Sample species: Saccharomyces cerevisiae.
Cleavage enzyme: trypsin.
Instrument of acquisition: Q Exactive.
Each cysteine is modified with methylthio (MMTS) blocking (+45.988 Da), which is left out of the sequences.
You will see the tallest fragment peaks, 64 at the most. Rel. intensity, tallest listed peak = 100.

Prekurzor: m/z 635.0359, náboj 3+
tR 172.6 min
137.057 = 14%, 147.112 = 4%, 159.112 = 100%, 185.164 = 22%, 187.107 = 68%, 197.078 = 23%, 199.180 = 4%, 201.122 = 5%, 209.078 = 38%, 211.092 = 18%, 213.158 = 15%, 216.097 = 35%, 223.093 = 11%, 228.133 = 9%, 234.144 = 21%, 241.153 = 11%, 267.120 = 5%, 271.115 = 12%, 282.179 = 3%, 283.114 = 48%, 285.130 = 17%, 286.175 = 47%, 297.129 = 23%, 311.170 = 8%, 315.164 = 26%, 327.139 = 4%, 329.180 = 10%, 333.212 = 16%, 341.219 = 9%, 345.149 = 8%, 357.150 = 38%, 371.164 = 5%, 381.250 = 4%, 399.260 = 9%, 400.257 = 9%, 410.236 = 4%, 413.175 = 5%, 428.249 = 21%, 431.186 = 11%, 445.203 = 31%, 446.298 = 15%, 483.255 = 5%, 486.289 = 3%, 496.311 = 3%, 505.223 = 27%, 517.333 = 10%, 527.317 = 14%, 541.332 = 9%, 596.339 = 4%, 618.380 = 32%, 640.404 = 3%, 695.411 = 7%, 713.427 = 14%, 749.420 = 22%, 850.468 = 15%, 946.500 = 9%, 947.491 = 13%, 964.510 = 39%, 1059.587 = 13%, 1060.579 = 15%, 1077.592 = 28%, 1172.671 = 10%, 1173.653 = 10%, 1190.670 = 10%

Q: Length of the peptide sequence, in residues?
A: Peptide length = 18 residues.

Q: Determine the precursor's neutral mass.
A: 1902.086 Da; that is (m/z − 1.00728) times 3.

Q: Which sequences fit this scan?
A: SVVISQVILNTMTALVSK, probability 0.99

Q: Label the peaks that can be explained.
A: {"a2": 159.112, "b2": 187.107, "b3": 286.175, "y9": 964.510, "int(SQ)": 216.097, "y6": 618.380, "y10": 1077.592, "int(SQV)": 315.164, "int(VI-CO)": 185.164, "y7": 749.420, "y2": 234.144, "int(VISQ)": 428.249, "y3": 333.212, "y4": 446.298, "int(VI)": 213.158, "y8": 850.468, "y9-NH3": 947.491, "y10-H2O": 1059.587, "y11-NH3": 1173.653, "y5": 517.333, "y11-H2O": 1172.671, "int(ISQ)": 329.180, "y11": 1190.670, "b4": 399.260, "y9-H2O": 946.500, "int(QV)": 228.133, "int(QVI)": 341.219, "int(ISQ-H2O)": 311.170, "b7-H2O": 695.411, "int(IS)": 201.122, "y1": 147.112, "b6-H2O": 596.339, "b4-H2O": 381.250, "b5": 486.289}

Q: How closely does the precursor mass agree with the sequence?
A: From the calculated m/z, 635.0359, an error of -0.1 ppm follows.

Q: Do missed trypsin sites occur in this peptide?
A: No site was missed.